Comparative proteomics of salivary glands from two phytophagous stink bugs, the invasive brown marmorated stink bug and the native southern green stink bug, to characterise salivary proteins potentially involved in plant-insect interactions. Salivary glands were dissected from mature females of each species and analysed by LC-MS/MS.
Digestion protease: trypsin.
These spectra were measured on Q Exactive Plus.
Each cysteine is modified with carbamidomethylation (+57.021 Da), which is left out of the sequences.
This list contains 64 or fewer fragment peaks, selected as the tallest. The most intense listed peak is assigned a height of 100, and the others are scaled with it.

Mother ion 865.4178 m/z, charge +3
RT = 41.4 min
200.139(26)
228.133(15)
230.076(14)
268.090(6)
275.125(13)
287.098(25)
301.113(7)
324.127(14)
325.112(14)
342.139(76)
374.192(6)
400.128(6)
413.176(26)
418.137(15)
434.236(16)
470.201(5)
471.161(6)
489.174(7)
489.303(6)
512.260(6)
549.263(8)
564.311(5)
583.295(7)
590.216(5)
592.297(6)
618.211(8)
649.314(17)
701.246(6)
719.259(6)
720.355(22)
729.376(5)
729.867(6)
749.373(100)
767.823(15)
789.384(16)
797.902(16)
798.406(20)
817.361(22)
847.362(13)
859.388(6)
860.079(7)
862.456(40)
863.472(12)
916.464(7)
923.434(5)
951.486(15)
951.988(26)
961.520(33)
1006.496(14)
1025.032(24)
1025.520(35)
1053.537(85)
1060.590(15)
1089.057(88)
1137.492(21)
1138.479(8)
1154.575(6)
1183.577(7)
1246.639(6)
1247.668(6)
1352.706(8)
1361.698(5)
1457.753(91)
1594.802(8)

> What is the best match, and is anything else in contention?
GGDGMAGFAVHHPNGEVVLPYQWR
Confidence in the match: high, 99%

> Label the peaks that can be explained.
mz,ion
230.076,b3
275.125,internal HH
287.098,b4
301.113,internal NGE
374.192,internal VHH
400.128,b5-H2O
418.137,b5
471.161,b6-H2O
489.174,b6
729.376,y12 2+
749.373,y5
767.823,b16 2+
789.384,y13-NH3 2+
797.902,y13 2+
798.406,y13 2+ 13C
817.361,b17 2+
862.456,y6
923.434,b19 2+
951.486,y16 2+
951.988,y16 2+ 13C
961.520,y7
1025.032,y17 2+
1053.537,y18 2+
1060.590,y8
1089.057,y19 2+
1137.492,b12
1154.575,y20 2+
1246.639,y10
1457.753,y12
1594.802,y13

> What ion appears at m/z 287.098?
The signal at m/z 287.098 is annotated b4: the first 4 residues (GGDG), charge 1+.